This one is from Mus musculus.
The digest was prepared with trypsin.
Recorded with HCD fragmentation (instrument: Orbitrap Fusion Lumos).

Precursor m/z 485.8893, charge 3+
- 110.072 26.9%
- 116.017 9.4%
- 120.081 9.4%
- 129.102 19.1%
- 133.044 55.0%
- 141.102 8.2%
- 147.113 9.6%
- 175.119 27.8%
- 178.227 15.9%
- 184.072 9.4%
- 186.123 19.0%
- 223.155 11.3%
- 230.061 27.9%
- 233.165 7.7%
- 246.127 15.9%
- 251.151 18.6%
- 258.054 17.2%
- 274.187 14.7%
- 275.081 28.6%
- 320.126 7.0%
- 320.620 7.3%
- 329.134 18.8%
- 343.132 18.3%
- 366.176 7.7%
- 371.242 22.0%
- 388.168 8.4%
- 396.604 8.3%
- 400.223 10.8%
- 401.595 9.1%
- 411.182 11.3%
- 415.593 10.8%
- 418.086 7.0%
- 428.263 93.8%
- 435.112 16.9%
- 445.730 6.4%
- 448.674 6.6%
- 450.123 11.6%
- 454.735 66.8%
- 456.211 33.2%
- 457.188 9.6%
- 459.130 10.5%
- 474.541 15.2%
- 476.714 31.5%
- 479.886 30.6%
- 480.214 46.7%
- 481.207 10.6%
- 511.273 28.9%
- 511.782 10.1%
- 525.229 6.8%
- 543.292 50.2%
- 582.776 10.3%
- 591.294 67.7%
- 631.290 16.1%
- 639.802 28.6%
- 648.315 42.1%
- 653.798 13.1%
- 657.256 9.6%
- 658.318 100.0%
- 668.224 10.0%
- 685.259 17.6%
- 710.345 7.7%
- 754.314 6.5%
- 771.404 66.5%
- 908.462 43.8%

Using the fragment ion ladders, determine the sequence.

Taking the precursor at m/z 485.8893 with its charge of 3+, we get a neutral mass of 1454.646 Da.

Reading the y ions from the C-terminus, with water plus a proton (19.018) as the start:
y1 175.119: +156.101 = R
y2 274.187: +99.068 = V
y3 371.242: +97.055 = P
y4 428.263: +57.021 = G
y5 543.292: +115.029 = D
y6 658.318: +115.026 = D
y7 771.404: +113.086 = L/I
y8 908.462: +137.058 = H
Mass difference, last y ion to MH+: 547.19 = a gap (residues unknown)

In the b series, reading runs from the N-terminus and begins at a proton (1.007):
b2 275.081: +274.074 = a gap (could be C(+57.02) + N, in either order)
b3 435.112: +160.031 = C(+57.02)
b5 685.259: +250.147 = a gap (could be H + L/I, in either order)

b 435.112 plus y 908.462 differs from the neutral mass plus two protons by 113.09 = L/I

Partial sequence: (274.074 Da)C[Carbamidomethyl]LHLDDGPVR. Any L could be I.

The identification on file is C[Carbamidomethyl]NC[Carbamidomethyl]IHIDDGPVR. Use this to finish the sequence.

Gap 274.074 -> C[Carbamidomethyl]N (274.074)
Total: 1454.639 Da calculated, 1454.646 Da from the precursor.

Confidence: confident
Explained peaks:
110.072 H immonium
133.044 a1
175.119 y1
186.123 y3^2
223.155 int IH-CO
251.151 int IH
258.054 b2-NH3
274.187 y2
275.081 b2
343.132 b5^2
366.176 int HID
371.242 y3
388.168 int NC[Carbamidomethyl]I
411.182 int C[Carbamidomethyl]IH
418.086 b3-NH3
428.263 y4
435.112 b3
445.730 y8-H2O^2
448.674 b7-NH3^2
454.735 y8^2
457.188 b7^2
479.886 precursor-H2O^3
480.214 precursor-NH3^3
481.207 int HIDD
511.273 y9^2
525.229 int NC[Carbamidomethyl]IH
543.292 y5
582.776 y10-NH3^2
591.294 y10^2
639.802 y11-NH3^2
648.315 y11^2
658.318 y6
668.224 b5-NH3
685.259 b5
771.404 y7
908.462 y8